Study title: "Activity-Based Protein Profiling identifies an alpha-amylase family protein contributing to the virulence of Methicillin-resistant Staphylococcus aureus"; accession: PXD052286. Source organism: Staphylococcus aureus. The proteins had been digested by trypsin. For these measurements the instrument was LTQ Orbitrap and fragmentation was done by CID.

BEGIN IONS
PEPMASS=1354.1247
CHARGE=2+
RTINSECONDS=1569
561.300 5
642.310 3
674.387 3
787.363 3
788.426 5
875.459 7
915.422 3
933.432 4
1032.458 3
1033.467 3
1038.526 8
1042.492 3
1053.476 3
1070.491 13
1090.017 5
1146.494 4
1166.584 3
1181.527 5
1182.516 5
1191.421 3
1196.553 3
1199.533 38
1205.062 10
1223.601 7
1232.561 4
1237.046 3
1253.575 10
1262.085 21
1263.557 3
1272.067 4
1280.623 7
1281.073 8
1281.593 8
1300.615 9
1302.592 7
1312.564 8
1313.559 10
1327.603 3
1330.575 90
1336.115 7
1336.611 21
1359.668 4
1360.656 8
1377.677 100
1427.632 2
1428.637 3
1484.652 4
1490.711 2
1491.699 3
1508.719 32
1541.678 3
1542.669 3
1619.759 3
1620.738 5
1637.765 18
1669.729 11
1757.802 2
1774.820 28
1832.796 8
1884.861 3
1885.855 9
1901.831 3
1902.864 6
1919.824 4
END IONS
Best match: SPNTEIYQHEMPGGQYSNLSQQAK
Certainty: 0.99
Runners-up: none
Molecular formula: C115H175N33O41S
Theoretical neutral mass: 2706.2344 Da
Bonds covered: 19 of 23
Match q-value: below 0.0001
Taxon: Staphylococcus aureus
Neutral mass: 2706.235 Da
Order not fixed by the main ion series: S1-P2, T4-E5, S20-Q21, Q22-A23
Matched peaks:
| m/z | ion |
|---|---|
| 561.300 | y5 |
| 674.387 | y6 |
| 788.426 | y7 |
| 875.459 | y8 |
| 1038.526 | y9 |
| 1166.584 | y10 |
| 1223.601 | y11 |
| 1280.623 | y12 |
| 1377.677 | y13 |
| 1508.719 | y14 |
| 1637.765 | y15 |
| 1774.820 | y16 |
| 1902.864 | y17 |
| 1033.467 | y18++ |
| 1090.017 | y19++ |
| 1205.062 | y21++ |
| 1262.085 | y22++ |
| 642.310 | b6 |
| 933.432 | b8 |
| 1070.491 | b9 |
| 1199.533 | b10 |
| 1330.575 | b11 |
| 1427.632 | b12 |
| 1484.652 | b13 |
| 1541.678 | b14 |
| 1669.729 | b15 |
| 1832.796 | b16 |
| 1919.824 | b17 |
| 1181.527 | b21++ |
| 1281.073 | b23++ |
| 1359.668 | y13-H2O |
| 1360.656 | y13-NH3 |
| 1490.711 | y14-H2O |
| 1491.699 | y14-NH3 |
| 1619.759 | y15-H2O |
| 1620.738 | y15-NH3 |
| 1757.802 | y16-NH3 |
| 1884.861 | y17-H2O |
| 1885.855 | y17-NH3 |
| 1196.553 | y21-NH3++ |
| 1253.575 | y22-NH3++ |
| 787.363 | b7-H2O |
| 915.422 | b8-H2O |
| 1182.516 | b10-NH3 |
| 1312.564 | b11-H2O |
| 1313.559 | b11-NH3 |
| 1901.831 | b17-H2O |
| 1237.046 | b22-NH3++ |
| 1272.067 | b23-H2O++ |
| 1042.492 | a9 |
| 1428.637 | b12 13C |
| 1542.669 | b14 13C |